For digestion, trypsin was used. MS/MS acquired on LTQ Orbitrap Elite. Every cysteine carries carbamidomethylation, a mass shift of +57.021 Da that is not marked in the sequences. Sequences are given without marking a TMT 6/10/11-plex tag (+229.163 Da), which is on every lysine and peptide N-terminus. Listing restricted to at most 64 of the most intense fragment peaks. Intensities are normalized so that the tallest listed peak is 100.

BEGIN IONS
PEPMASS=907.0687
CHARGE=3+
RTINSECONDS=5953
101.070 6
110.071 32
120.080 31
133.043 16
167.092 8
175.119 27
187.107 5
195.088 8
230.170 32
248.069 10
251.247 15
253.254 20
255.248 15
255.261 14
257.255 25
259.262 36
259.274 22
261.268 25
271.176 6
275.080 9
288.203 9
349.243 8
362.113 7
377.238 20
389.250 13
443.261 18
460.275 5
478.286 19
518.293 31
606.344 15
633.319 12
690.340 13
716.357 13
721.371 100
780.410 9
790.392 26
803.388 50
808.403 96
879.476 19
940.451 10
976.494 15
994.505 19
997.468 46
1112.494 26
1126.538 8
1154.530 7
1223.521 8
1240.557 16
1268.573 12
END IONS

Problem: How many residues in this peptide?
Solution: Residue count: 21.

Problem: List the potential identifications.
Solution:
1) FTQDSVSCNFQDGHSM(ox)DETLR 98%

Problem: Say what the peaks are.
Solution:
  721.37 b4
  808.40 b5
  803.39 y7-CH4SO
  997.47 y9-CH4SO
  230.17 tag ion
  110.07 H immonium
  120.08 F immonium
  518.29 y4
  175.12 y1
  1112.49 y10-CH4SO
  790.39 b5-H2O
  377.24 b1
  994.51 b7
  478.29 b2
  133.04 C(cam) immonium
  1240.56 y11-CH4SO
  976.49 b7-H2O
  606.34 b3
  716.36 y6-CH4SO
  389.25 y3
  1268.57 b9
  633.32 y5
  248.07 internal SC
  940.45 y8-CH4SO
  275.08 internal CN
  780.41 a5
  288.20 y2
  195.09 internal GH
  167.09 internal GH-CO
  349.24 a1
  1126.54 a8
  1154.53 b8
  362.11 internal SCN
  271.18 y2-NH3
  101.07 Q immonium
  460.28 b2-H2O
  187.11 internal SV